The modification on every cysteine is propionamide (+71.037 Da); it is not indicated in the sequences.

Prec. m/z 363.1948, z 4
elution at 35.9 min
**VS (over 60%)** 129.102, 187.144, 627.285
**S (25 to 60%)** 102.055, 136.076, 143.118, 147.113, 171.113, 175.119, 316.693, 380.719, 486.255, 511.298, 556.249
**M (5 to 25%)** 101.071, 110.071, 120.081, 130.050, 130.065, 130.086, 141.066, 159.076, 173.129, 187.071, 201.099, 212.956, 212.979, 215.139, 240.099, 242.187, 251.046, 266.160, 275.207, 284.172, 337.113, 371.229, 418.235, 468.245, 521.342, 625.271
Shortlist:
- KLEDEGEQFVKK: 99%
Modifications: none
Chemical formula: C64H104N16O22
Precursor error: -0.7 ppm
Bonds covered: 7 of 11
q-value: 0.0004
Protein match: Sterol carrier protein 2 (SCP2, P07857)
Residues: 439-450
Identified fragments: 101.071: imm(Q), 102.055: imm(E), 120.081: imm(F), 129.102: y1-18, 130.086: y1-17, 147.113: y1, 242.187: b2, 275.207: y2, 316.693: y5-17^2+, 371.229: b3, 380.719: y6-18^2+, 418.235: y7^2+, 468.245: b4-18, 486.255: b4, 521.342: y4

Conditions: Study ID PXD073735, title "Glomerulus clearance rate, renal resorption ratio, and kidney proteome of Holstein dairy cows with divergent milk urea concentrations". Sample species: Bos taurus. Sample conditions: strain: German Holstein; material: kidney cortex and medulla; medium: total mixed ration, 15% crude protein. For digestion, trypsin was used. These spectra were measured on Q Exactive HF.